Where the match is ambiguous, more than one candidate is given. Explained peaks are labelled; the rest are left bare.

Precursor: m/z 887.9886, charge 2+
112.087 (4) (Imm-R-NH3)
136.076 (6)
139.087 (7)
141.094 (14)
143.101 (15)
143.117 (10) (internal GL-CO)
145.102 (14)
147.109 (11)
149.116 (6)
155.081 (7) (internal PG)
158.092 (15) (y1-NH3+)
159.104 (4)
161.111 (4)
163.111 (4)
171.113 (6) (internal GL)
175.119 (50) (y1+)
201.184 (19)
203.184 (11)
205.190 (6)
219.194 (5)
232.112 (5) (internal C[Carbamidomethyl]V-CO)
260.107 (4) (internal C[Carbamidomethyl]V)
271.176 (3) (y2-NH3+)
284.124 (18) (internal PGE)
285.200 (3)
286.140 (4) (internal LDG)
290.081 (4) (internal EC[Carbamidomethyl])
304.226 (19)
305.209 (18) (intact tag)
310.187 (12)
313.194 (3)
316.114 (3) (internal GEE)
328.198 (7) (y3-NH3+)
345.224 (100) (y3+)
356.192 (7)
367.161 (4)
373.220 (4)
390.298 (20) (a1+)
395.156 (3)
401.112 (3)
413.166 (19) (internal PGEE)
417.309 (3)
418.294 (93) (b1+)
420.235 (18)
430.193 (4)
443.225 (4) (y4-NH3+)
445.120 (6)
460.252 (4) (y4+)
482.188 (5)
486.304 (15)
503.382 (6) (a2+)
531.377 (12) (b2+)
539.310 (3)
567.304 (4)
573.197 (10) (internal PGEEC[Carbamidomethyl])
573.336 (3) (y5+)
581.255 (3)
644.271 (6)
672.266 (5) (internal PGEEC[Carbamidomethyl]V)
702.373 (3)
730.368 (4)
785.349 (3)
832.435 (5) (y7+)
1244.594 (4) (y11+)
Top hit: [iTRAQ8plex]-LLPGEEC[Carbamidomethyl]VLDGLR
Match probability: 99%
Could also be: n/a
Chemical formula: C70[13C]7H131N20[15N]O24S
Matched intensity: 63%
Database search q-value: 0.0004
Order not fixed by the main ion series: P3-E6, C7-V8, G11-L12

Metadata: Sample organism: Rattus rattus. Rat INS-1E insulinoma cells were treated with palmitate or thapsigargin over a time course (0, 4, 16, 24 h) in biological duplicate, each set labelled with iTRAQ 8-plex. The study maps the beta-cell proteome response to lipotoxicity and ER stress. Experimental condition: material: INS-1E insulinoma cells; strain: INS-1E. Peptides were generated by digestion with trypsin. Which instrument and fragmentation? LTQ Orbitrap Velos and HCD.